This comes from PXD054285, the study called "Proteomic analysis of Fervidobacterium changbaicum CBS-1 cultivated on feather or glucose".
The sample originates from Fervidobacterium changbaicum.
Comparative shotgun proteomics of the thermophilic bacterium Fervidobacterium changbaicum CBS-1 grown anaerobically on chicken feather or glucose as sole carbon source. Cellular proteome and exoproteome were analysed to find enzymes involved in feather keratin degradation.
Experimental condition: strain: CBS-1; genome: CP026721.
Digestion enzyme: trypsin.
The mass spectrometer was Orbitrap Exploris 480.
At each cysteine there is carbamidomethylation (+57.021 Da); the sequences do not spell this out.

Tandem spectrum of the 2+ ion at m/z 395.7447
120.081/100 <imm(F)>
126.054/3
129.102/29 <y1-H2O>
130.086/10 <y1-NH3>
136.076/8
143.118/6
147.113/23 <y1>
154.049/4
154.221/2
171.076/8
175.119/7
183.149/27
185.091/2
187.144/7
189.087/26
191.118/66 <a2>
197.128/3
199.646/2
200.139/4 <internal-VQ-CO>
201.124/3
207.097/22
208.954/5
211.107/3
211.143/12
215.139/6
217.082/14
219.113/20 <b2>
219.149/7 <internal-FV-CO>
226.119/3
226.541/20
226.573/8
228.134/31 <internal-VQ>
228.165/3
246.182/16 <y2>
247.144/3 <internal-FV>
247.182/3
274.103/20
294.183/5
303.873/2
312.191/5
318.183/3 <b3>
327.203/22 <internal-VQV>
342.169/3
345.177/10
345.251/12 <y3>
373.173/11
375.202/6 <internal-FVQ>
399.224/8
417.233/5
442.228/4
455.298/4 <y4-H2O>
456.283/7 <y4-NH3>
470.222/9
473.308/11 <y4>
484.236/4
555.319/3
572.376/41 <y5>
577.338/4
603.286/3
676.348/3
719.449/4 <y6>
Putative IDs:
1) AFVQVVK | very high
Elemental formula: C38H63N9O9
Theoretical neutral mass: 789.4749 Da
Error: -0.0 ppm
Matched intensity: 58%
Bond coverage: 6 of 6
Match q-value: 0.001
Measured neutral mass: 789.475 Da
Order not shown by the fragments: none